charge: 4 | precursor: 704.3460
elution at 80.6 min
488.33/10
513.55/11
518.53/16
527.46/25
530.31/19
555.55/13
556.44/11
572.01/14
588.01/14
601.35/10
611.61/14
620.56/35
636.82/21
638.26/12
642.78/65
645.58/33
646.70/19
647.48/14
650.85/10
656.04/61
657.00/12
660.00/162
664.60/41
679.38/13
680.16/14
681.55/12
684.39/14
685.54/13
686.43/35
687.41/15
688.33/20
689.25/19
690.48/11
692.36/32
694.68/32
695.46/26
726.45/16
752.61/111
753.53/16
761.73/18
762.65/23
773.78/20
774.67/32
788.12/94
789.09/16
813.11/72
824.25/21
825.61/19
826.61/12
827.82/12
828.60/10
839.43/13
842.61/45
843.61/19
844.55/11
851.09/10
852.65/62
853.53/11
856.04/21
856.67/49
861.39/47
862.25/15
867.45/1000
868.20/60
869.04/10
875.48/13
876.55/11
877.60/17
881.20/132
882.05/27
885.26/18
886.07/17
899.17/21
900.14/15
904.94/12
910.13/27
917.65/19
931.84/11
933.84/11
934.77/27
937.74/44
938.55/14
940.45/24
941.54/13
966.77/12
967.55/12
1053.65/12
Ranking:
1. TLYDRYQLGEAVDFAN(deam)IDKAPEER, about even
2. TLYDRYQLGEAVDFANIDKAPEER at M+1, less likely
The extra dalton could be deamidation or an isotope peak.
Taxon: Clostridioides difficile | Measured neutral mass: 2813.355 Da
Assignments under the best match: 867.45 y22^3+ | 881.20 y16^2+ or b23^3+ | 752.61 y13^2+ | 788.12 y14^2+

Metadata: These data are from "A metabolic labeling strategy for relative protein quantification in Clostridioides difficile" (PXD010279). The sample was taken from Clostridioides difficile 630. Sample details: strain: 630Δerm; material: cells; extract: cytosolic protein fraction; medium: brain heart infusion (BHI) complex medium; time: late exponential phase; internal standard: 15N-labelled cells grown on 15N-CDCM. Digestion of the proteins employed trypsin. Mass spectrometer LTQ Orbitrap Velos, fragmentation CID. Fragment masses are of low resolution, good to about 0.5 m/z.